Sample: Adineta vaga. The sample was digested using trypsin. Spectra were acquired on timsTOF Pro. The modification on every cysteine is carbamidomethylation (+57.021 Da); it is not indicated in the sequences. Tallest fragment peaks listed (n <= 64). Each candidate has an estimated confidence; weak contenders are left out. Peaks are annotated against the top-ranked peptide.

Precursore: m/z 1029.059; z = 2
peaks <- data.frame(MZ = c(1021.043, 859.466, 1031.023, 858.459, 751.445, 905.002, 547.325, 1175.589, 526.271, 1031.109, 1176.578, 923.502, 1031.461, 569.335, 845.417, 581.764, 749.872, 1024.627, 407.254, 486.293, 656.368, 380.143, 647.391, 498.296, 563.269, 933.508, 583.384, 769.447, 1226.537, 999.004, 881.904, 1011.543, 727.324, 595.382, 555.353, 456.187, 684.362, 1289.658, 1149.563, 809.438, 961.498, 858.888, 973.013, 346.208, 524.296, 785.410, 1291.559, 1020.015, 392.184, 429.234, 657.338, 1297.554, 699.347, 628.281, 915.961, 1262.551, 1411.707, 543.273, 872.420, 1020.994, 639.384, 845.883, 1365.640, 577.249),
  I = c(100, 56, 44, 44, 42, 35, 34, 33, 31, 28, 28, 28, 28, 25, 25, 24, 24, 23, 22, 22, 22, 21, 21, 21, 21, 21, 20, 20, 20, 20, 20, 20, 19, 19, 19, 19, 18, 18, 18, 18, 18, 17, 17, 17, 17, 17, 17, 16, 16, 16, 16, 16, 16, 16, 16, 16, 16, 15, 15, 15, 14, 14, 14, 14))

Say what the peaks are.
547.325 → y5
809.438 → y7
923.502 → y8
1175.589 → y10
858.459 → y15++
915.961 → y16++
429.234 → b4
656.368 → b6
769.447 → b7
1411.707 → b12
749.872 → y13-NH3++
751.445 → b7-H2O

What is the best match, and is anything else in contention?
LLDSINILHDNYVGTLTR - 0.99

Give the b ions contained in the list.
b4, b6, b7 and b12.

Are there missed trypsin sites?
Count: 0.

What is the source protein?
Dual serine/threonine and tyrosine protein kinase (EDS130_LOCUS19041, A0A814MNZ5, Adineta ricciae), residues 478 to 495; it is shared, with other genes numbering 9.

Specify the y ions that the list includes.
y5, y7, y8, y10, y15 and y16.